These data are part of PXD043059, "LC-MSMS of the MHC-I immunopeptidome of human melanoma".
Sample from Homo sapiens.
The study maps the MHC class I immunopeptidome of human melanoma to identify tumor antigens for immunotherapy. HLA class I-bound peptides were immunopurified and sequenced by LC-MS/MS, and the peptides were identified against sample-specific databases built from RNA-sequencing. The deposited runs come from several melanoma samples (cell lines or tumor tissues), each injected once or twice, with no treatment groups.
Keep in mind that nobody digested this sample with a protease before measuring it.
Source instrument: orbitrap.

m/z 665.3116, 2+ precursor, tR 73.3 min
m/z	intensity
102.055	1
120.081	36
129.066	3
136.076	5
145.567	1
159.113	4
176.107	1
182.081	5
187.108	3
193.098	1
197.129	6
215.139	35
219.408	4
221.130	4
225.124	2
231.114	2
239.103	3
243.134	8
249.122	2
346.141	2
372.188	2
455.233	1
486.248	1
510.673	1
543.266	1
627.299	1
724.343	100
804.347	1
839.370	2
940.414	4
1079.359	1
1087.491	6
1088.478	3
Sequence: EIFTDPRTMGY, probability 0.99
Modifications: none; Formula: C59H88N14O19S; Bond coverage: 7 of 10; Source protein: Phosphomannomutase 2 (PMM2, O15305); Observed mass: 1328.609 Da; Stretches of unproven order: E1-I2, R7-M9
Ion assignments:
102.055	1	a1
120.081	36	imm(F)
129.066	3	none
136.076	5	imm(Y)
145.567	1	none
159.113	4	none
176.107	1	none
182.081	5	y1
187.108	3	none
193.098	1	none
197.129	6	none
215.139	35	a2
219.408	4	none
221.130	4	internal FT-CO
225.124	2	b2-H2O
231.114	2	internal FT-H2O
239.103	3	y2
243.134	8	b2
249.122	2	internal FT
346.141	2	none
372.188	2	b3-H2O
455.233	1	none
486.248	1	internal PRTM
510.673	1	none
543.266	1	none
627.299	1	y5
724.343	100	y6
804.347	1	none
839.370	2	y7
940.414	4	y8
1079.359	1	none
1087.491	6	y9
1088.478	3	none